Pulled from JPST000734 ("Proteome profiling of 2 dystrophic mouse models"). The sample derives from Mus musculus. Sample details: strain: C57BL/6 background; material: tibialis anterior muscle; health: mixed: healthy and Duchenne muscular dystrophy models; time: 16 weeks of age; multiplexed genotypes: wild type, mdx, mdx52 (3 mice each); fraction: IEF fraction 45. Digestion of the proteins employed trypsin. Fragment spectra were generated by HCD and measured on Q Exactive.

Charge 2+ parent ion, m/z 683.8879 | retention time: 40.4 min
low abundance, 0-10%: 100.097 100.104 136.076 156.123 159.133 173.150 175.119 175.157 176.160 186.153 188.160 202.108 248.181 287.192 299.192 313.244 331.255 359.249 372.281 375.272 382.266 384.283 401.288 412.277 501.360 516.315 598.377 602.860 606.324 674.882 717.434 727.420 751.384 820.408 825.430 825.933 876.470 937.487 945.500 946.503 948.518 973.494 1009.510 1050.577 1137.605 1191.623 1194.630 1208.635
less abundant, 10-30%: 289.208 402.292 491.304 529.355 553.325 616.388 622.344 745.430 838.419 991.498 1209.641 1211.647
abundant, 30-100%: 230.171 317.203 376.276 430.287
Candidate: (tmt)-SLVSEMDK(tmt) (99%)
Modified residues: a TMT 6/10/11-plex tag on the N-terminus and a TMT 6/10/11-plex tag on K8
Formula: C53[13C]8H105N11[15N]2O19S
Precursor error: +2.4 ppm
Share of listed intensity explained: 75%
From protein: Cardiomyopathy-associated protein 5 (Cmya5, Q70KF4)
Position in protein: 3188-3195
Protein's organism: Mus musculus
Measured neutral mass: 1365.761 Da
Explained peaks: {"y1 +K(tmt)": 376.276, "y2 +D": 491.304, "y3 +M": 622.344, "y4 +E": 751.384, "y5 +S": 838.419, "y6 +V": 937.487, "y7 +L": 1050.577, "b1 +(tmt)-S": 317.203, "b2 +L": 430.287, "b3 +V": 529.355, "b4 +S": 616.388, "b5 +E": 745.430, "b6 +M": 876.470, "b7 +D": 991.498, "y1-NH3": 359.249, "y5-H2O": 820.408, "b2-H2O": 412.277, "b4-H2O": 598.377, "b5-H2O": 727.420, "b7-H2O": 973.494, "a1": 289.208, "a2": 402.292, "a3": 501.360, "a5": 717.434, "parent-H2O++": 674.882, "whole tag": 230.171}